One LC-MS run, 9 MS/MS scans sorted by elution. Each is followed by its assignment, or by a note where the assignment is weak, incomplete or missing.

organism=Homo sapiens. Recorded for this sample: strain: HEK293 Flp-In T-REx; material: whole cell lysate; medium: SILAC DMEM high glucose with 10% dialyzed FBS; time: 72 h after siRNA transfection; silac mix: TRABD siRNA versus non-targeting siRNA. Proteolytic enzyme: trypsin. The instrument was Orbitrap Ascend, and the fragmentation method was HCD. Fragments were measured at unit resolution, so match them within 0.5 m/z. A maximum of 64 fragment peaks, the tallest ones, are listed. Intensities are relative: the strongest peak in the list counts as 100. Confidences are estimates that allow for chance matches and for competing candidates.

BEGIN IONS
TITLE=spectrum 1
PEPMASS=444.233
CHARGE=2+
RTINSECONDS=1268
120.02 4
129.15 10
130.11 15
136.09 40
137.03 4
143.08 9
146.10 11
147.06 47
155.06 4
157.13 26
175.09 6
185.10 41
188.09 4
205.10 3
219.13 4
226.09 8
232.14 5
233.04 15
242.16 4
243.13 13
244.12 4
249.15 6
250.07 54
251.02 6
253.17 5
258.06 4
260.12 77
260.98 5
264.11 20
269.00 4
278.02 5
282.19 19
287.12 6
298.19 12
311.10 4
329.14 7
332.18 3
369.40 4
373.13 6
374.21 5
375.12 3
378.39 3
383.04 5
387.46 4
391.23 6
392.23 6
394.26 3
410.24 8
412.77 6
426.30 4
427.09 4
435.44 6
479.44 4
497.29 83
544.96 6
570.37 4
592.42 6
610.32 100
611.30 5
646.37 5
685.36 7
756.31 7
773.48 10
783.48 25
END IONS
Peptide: NYLSQPR(+10)
Posterior probability: 0.99
Competing matches: n/a
Protein: V-type proton ATPase subunit B, brain isoform (ATP6V1B2, P21281)
Species: Homo sapiens
Fragment annotation: y1 = 185.10; y2 = 282.19; y3 = 410.24; y4 = 497.29; y5 = 610.32; y6 = 773.48; b3 = 391.23; y2-H2O = 264.11; y5-H2O = 592.42; b2-H2O = 260.12; b3-H2O = 373.13; b6-H2O = 685.36; a2 = 250.07; Imm-Y = 136.09; y5 isotope = 611.30

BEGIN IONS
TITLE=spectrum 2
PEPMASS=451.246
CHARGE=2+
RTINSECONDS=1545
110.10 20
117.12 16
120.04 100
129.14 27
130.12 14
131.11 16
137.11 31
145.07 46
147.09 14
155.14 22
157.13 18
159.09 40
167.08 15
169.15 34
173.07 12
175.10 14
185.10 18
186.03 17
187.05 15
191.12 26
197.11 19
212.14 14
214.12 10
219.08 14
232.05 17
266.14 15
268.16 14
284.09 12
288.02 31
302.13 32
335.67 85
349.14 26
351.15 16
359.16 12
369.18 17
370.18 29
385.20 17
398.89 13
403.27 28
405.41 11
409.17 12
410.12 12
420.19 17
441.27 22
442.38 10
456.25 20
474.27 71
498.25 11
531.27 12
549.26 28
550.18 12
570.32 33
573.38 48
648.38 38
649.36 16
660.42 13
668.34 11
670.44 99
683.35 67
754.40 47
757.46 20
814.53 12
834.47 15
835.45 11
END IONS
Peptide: SGSPVATFK(+8)
Posterior probability: 0.99
Competing matches: n/a
Protein: Glutamate-rich WD repeat-containing protein 1 (GRWD1, Q9BQ67)
Species: Homo sapiens
Fragment annotation: y1 = 155.14; y2 = 302.13; y3 = 403.27; y4 = 474.27; y5 = 573.38; y6 = 670.44; y6²⁺ = 335.67; y7 = 757.46; y8 = 814.53; b2 = 145.07; b3 = 232.05; y1-H2O = 137.11; y3-H2O = 385.20; y4-H2O = 456.25; b3-H2O = 214.12; b5-H2O = 410.12; a2 = 117.12; Imm-F = 120.04

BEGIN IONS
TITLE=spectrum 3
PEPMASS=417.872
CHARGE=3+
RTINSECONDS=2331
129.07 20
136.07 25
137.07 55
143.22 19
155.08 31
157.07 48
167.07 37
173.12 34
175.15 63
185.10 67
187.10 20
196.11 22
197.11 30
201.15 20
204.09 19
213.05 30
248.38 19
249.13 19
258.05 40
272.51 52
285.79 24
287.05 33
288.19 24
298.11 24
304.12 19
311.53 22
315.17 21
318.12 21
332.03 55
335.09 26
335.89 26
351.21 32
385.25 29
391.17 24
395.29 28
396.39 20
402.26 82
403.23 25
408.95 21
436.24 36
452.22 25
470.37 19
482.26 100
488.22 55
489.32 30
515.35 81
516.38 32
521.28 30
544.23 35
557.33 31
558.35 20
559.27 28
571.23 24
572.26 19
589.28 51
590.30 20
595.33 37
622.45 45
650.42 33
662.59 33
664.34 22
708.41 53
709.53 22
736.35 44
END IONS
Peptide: (cam)-HHPDLIFC(cam)R
Posterior probability: 0.35
Competing matches: HH(cam)PDLIFC(cam)R (0.25); H(cam)HPDLIFC(cam)R (0.10)
Fragment annotation (best match): y1 = 175.15; y2 = 335.09; y3 = 482.26; y4 = 595.33; y4²⁺ = 298.11; y5 = 708.41; b4 = 544.23; b4²⁺ = 272.51; y2-NH3 = 318.12; a1 = 167.07; a2 = 304.12; y5 isotope = 709.53

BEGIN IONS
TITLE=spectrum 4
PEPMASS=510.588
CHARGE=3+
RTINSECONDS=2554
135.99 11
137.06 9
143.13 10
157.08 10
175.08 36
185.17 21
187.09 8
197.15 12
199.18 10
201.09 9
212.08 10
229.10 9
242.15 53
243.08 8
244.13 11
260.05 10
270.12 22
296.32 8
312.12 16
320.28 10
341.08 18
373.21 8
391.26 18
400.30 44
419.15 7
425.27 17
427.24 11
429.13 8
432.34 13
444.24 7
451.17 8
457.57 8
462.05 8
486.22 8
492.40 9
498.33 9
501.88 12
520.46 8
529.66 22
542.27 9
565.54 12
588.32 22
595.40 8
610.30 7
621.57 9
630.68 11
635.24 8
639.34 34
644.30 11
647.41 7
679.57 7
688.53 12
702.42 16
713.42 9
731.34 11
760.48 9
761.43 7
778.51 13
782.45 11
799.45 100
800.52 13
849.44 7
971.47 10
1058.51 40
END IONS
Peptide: (cam)-VLAMSGDPNYLHR
Posterior probability: 0.70
Competing matches: n/a
Fragment annotation: y1 = 175.08; y2 = 312.12; y3 = 425.27; y4 = 588.32; y5 = 702.42; y6 = 799.45; y6²⁺ = 400.30; y8 = 971.47; y8²⁺ = 486.22; y9 = 1058.51; y9²⁺ = 529.66; y10²⁺ = 595.40; y11²⁺ = 630.68; b2 = 270.12; b3 = 341.08; b7 = 731.34; a2 = 242.15; a4 = 444.24; b1 or y1-H2O = 157.08; Imm-Y = 135.99; y6 isotope = 800.52

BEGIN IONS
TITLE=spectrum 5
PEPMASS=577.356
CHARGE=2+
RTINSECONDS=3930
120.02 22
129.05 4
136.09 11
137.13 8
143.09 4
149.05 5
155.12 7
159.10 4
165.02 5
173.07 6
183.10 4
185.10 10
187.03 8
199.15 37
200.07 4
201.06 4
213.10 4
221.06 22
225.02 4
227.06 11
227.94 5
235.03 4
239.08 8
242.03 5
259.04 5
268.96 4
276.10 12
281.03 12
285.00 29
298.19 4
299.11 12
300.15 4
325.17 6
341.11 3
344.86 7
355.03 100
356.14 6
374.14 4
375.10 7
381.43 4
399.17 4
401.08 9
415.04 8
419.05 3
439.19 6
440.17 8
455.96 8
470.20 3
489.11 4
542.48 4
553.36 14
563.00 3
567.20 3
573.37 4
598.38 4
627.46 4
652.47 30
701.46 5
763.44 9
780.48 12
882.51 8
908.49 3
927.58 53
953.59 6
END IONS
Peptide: LIFQVLDAVK(+8)
Posterior probability: 0.99
Competing matches: n/a
Protein: Calcium/calmodulin-dependent protein kinase type 1 (CAMK1, Q14012)
Species: Homo sapiens
Fragment annotation: y1 = 155.12; y3 = 325.17; y4 = 440.17; y5 = 553.36; y6 = 652.47; y7 = 780.48; y8 = 927.58; b2 = 227.06; y7-NH3 = 763.44; b8-H2O = 882.51; a2 = 199.15; a5 = 573.37; Imm-F = 120.02

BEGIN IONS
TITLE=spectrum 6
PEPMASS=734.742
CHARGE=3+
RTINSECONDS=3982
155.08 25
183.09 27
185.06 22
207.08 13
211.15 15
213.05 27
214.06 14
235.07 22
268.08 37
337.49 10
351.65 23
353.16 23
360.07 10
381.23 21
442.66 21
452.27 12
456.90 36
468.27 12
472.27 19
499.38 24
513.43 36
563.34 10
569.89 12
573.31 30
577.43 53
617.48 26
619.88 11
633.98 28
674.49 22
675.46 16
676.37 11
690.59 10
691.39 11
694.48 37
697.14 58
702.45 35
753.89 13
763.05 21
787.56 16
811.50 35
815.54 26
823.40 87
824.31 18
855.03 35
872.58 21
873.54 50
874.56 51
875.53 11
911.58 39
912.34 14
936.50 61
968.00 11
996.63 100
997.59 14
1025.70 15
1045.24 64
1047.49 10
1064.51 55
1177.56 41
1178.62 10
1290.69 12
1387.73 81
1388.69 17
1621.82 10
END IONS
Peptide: IPGLLSPHPLLQLSYTATDR(+10)
Posterior probability: 0.99
Competing matches: n/a
Protein: Fatty acid synthase (FASN, P49327)
Species: Homo sapiens
Fragment annotation: y1 = 185.06; y4 = 472.27; y5 = 573.31; y7 = 823.40; y8 = 936.50; y9 = 1064.51; y10 = 1177.56; y11 = 1290.69; y12 = 1387.73; y12²⁺ = 694.48; y13²⁺ = 763.05; y14 = 1621.82; y14²⁺ = 811.50; y15²⁺ = 855.03; y16²⁺ = 911.58; y17²⁺ = 968.00; y18²⁺ = 996.63; y19²⁺ = 1045.24; y19³⁺ = 697.14; b2 = 211.15; b3 = 268.08; b4 = 381.23; b9²⁺ = 456.90; b10 = 1025.70; b10²⁺ = 513.43; b11²⁺ = 569.89; b12²⁺ = 633.98; b13²⁺ = 690.59; y9-NH3 = 1047.49; y13-H2O²⁺ = 753.89; b6-H2O = 563.34; a2 = 183.09; b8 or b15²⁺ = 815.54; y7 isotope = 824.31; y10 isotope = 1178.62; y12 isotope = 1388.69

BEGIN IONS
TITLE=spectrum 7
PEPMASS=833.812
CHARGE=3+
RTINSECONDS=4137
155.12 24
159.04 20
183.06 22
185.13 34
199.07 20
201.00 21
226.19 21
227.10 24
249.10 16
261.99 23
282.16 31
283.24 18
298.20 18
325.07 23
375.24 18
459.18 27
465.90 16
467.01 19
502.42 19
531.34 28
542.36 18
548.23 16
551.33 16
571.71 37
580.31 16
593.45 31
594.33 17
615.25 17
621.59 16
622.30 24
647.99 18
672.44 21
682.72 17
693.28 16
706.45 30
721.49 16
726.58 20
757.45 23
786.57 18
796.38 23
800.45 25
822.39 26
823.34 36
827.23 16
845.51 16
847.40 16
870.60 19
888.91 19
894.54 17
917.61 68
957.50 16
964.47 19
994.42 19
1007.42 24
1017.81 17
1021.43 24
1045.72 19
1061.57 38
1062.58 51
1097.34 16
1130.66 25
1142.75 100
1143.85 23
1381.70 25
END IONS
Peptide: TC(cam)LITFK(+8)PGAFIPGAPVQPVVLR(+10)
Posterior probability: 0.99
Competing matches: n/a
Protein: Lysophosphatidylcholine acyltransferase 1 (LPCAT1, Q8NF37)
Species: Homo sapiens
Fragment annotation: y1 = 185.13; y2 = 298.20; y5 = 593.45; y6 = 721.49; y8 = 917.61; y10 = 1045.72; y11 = 1142.75; y11²⁺ = 571.71; y22³⁺ = 800.45; b2 = 261.99; b3 = 375.24; y11 isotope = 1143.85

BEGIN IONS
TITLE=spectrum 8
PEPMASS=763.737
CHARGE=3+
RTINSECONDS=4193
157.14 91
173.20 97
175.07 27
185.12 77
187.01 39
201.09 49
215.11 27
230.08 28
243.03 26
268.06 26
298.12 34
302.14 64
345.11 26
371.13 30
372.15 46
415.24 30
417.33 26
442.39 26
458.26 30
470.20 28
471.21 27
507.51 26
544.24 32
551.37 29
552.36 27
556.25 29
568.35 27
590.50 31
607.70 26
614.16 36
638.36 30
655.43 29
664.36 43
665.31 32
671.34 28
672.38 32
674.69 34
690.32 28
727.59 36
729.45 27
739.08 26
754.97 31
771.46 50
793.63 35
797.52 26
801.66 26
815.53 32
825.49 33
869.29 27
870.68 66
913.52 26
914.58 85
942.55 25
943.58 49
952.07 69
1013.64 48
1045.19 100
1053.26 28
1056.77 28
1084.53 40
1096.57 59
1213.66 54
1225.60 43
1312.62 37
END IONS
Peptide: AITTGLQEYVEAVSFQHFIK(+8)
Posterior probability: 0.99
Competing matches: n/a
Protein: Translin-associated protein X (TSNAX, Q99598)
Species: Homo sapiens
Fragment annotation: y3 = 415.24; y7 = 914.58; y8 = 1013.64; y8²⁺ = 507.51; y9 = 1084.53; y10 = 1213.66; y10²⁺ = 607.70; y11 = 1312.62; y16²⁺ = 952.07; y18²⁺ = 1053.26; b2 = 185.12; b16²⁺ = 869.29; y12-H2O²⁺ = 729.45; a2 = 157.14; y2 or b3-H2O = 268.06

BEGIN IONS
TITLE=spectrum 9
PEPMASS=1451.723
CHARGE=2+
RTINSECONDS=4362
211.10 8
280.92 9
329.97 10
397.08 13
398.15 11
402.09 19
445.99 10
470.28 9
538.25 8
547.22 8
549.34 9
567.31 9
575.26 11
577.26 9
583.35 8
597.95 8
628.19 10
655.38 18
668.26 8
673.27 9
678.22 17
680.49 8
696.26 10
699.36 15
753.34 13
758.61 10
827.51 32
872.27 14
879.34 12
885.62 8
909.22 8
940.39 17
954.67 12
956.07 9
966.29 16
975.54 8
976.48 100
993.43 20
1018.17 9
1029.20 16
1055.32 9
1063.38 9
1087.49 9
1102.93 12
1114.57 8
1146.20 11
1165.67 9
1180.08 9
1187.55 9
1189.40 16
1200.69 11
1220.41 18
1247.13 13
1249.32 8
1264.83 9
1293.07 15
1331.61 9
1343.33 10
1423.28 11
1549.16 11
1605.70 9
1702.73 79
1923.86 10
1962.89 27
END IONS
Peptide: C(cam)LQILAAGLFLPGSVGITDPC(cam)ESGNFR(+10)
Posterior probability: 0.90
Competing matches: n/a
Protein: Interleukin enhancer-binding factor 2 (ILF2, Q12905)
Species: Homo sapiens
Fragment annotation: y3 = 445.99; y7 = 879.34; y8 = 976.48; y15 = 1605.70; y16 = 1702.73; y18 = 1962.89; b3 = 402.09; b5 = 628.19; b6 = 699.36; b8 = 827.51; b9 = 940.39; b10 = 1087.49; b11 = 1200.69; b7-NH3 = 753.34